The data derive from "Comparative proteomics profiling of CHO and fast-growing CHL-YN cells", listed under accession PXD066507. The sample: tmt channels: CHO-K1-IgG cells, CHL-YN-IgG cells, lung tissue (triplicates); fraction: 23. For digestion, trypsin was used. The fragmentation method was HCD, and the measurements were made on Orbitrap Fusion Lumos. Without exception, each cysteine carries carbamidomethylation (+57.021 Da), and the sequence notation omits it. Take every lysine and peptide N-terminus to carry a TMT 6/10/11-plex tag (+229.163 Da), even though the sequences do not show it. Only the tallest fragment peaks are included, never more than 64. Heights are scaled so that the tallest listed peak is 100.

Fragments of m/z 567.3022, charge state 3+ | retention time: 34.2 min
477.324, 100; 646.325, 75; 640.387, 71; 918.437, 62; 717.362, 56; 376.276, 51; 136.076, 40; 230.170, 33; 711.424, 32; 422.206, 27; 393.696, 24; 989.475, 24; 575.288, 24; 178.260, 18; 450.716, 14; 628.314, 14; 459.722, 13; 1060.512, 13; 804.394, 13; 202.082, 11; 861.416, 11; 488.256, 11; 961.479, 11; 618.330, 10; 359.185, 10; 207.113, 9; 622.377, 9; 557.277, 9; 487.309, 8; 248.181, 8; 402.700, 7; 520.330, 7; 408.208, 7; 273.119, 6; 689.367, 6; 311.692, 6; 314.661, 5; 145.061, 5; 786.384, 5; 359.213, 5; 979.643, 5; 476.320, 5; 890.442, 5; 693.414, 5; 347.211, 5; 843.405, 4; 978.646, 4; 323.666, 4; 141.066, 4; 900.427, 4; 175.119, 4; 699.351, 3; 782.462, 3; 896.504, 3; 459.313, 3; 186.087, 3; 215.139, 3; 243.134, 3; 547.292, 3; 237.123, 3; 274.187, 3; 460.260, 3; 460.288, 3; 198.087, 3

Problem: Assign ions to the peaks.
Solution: {"y_2": 477.324, "b_4": 646.325, "y_3": 640.387, "b_8": 918.437, "b_5": 717.362, "y_1": 376.276, "immonium Y": 136.076, "tag ion": 230.170, "y_4": 711.424, "b_9": 989.475, "b_3": 575.288, "b_4-H2O": 628.314, "b_10": 1060.512, "b_6": 804.394, "int(SGG)": 202.082, "b_7": 861.416, "b_2": 488.256, "a_9": 961.479, "a_4": 618.330, "y_3-H2O": 622.377, "b_3-H2O": 557.277, "int(ASGG)": 273.119, "a_5": 689.367, "y_3-H2O²⁺": 311.692, "int(SG)": 145.061, "b_6-H2O": 786.384, "b_1": 359.213, "a_8": 890.442, "y_4-H2O": 693.414, "y_4-H2O²⁺": 347.211, "b_7-H2O": 843.405, "b_8-H2O": 900.427, "b_5-H2O": 699.351, "y_5": 782.462, "y_7": 896.504, "y_2-H2O": 459.313, "int(GGA)": 186.087, "a_3": 547.292, "a_2": 460.260}

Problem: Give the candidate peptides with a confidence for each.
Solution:
- EESAASGGAAYTK - 99%

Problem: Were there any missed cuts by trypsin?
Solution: No, none.